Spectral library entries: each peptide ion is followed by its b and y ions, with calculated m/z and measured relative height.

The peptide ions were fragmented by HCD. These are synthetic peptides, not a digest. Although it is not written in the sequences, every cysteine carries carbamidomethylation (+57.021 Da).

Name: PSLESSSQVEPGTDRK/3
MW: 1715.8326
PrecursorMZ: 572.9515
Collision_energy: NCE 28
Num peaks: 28
147.113 3 y1
185.092 10 b2
288.659 1 y5++
298.176 3 b3
303.214 7 y2
337.185 65 y6++
401.706 5 y7++
418.241 1 y3
427.219 12 b4
451.241 3 y8++
514.251 5 b5
515.270 2 y9++
519.289 3 y4
558.786 2 y10++
576.310 9 y5
601.283 6 b6
602.302 2 y11++
645.818 10 y12++
673.363 100 y6
688.315 4 b7
710.339 11 y13++
766.881 15 y14++
802.405 20 y7
810.397 21 y15++
816.373 25 b8
901.474 6 y8
915.442 11 b9
1044.484 6 b10

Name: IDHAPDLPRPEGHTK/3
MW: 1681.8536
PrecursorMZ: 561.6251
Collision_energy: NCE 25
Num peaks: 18
147.113 7 y1
229.118 8 b2
248.160 11 y2
286.145 2 y5++
366.177 31 b3
437.214 36 b4
442.241 2 y4
461.249 2 y8++
517.791 100 y9++
534.267 2 b5
623.831 86 y11++
649.294 31 b6
659.349 54 y12++
668.336 5 y6
718.357 16 b13++
727.879 22 y13++
768.881 9 b14++
785.392 12 y14++

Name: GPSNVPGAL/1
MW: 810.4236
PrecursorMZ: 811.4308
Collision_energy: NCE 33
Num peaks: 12
132.102 2 y1
155.081 25 b2
203.139 7 y2
242.114 7 b3
260.160 6 y3
356.156 30 b4
357.213 100 y4
455.225 38 b5
456.282 7 y5
552.278 3 b6
609.299 1 b7
680.336 4 b8

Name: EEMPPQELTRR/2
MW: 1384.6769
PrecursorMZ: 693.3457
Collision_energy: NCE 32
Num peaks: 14
175.119 53 y1
259.092 42 b2
331.220 3 y2
337.701 4 y5++
390.133 3 b3
450.257 11 y7++
498.783 100 y8++
545.352 4 y4
564.303 69 y9++
628.824 28 y10++
674.394 10 y5
899.506 10 y7
996.559 13 y8
1211.573 8 b10

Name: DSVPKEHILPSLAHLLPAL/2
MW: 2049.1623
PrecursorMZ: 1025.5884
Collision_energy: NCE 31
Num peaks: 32
132.102 1 y1
203.066 3 b2
203.139 2 y2
300.192 46 y3
302.135 2 b3
399.187 1 b4
413.276 16 y4
526.360 1 y5
602.322 1 b11++
656.325 7 b6
658.864 2 b12++
663.419 6 y6
694.383 7 b13++
734.456 2 y7
762.451 3 y14++
762.912 70 b14++
793.384 5 b7
819.454 94 b15++
875.025 26 y16++
875.996 100 b16++
906.468 10 b8
924.523 3 b17++
960.041 8 b18++
968.075 5 y18++
1019.552 17 b9
1031.625 15 y10
1144.709 6 y11
1203.637 1 b11
1257.793 3 y12
1316.721 2 b12
1387.758 8 b13
1394.852 3 y13

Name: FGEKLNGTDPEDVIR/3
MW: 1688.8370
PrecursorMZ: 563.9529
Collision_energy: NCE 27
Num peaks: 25
175.119 17 y1
205.097 7 b2
288.203 3 y2
334.140 4 b3
364.701 100 y6++
373.695 1 b7++
387.271 7 y3
422.214 13 y7++
424.219 3 b8++
462.235 3 b4
481.733 25 b9++
502.298 20 y4
575.319 5 b5
631.341 13 y5
678.859 2 y12++
689.362 6 b6
728.394 61 y6
743.381 4 y13++
746.383 5 b7
758.370 4 b14++
771.892 9 y14++
843.421 13 y7
847.431 5 b8
944.468 3 y8
962.458 19 b9

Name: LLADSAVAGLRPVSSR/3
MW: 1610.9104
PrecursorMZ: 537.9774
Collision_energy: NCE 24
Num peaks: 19
175.119 1 y1
227.175 14 b2
298.213 2 b3
351.206 1 y6++
413.239 1 b4
436.259 1 y8++
471.778 2 y9++
500.271 1 b5
521.312 3 y10++
534.314 1 b11++
545.304 1 y5
556.830 4 y11++
571.309 1 b6
600.346 9 y12++
657.860 17 y13++
693.378 100 y14++
741.414 1 b8
749.920 12 y15++
798.436 1 b9